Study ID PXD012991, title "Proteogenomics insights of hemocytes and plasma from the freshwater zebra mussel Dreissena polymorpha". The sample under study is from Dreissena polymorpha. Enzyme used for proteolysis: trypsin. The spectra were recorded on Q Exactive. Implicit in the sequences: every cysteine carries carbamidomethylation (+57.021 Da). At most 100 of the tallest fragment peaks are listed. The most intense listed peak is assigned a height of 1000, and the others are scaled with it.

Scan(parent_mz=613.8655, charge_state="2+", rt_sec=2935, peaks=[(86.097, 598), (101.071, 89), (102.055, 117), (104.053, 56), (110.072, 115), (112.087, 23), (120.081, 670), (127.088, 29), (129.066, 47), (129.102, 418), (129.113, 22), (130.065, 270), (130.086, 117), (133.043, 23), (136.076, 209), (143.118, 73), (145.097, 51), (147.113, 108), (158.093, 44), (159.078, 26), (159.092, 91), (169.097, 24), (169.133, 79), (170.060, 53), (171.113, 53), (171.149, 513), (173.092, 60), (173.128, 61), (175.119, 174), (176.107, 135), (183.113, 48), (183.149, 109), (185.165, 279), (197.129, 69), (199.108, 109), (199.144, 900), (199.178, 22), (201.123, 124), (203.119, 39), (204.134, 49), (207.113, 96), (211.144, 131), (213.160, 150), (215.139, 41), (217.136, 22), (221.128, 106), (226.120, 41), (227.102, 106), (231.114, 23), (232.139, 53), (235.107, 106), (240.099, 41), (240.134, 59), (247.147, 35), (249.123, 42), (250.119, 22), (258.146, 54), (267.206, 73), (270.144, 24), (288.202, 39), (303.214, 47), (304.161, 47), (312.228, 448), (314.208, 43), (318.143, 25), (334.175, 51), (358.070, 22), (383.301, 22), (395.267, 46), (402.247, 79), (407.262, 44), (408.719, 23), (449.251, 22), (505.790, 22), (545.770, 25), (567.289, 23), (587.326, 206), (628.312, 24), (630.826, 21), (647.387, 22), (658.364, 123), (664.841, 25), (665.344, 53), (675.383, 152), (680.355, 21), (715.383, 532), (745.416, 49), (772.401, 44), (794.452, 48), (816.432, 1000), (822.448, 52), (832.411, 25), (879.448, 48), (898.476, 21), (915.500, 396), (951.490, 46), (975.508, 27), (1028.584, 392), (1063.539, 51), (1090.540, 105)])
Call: VVLVTGAGQGLGR, 0.99
Chemical formula: C53H95N17O16
Theoretical neutral mass: 1225.7143 Da
Mass error: +1.8 ppm
Matched intensity: 57%
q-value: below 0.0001
Neutral mass: 1225.716 Da
Residues whose order the peaks leave open: G8-Q9, G10-L11
What each peak is:
175.119,y1
232.139,y2
402.247,y4
587.326,y6
658.364,y7
715.383,y8
816.432,y9
408.719,y9^2+
915.500,y10
1028.584,y11
199.144,b2
312.228,b3
158.093,y1-NH3
898.476,y10-NH3
449.251,y10-H2O^2+
505.790,y11-H2O^2+
171.149,a2
129.066,internal-GA
143.118,internal-GL-CO
159.078,internal-TG
171.113,internal-GL
173.128,internal-VT-CO
183.113,internal-VT-H2O
185.165,internal-VL-CO
201.123,internal-VT
213.160,internal-VL
240.134,internal-VTG-H2O
258.146,internal-VTG
314.208,internal-LVT
86.097,imm(L/I)
101.071,imm(Q)
112.087,imm(R-NH3)
129.113,imm(R)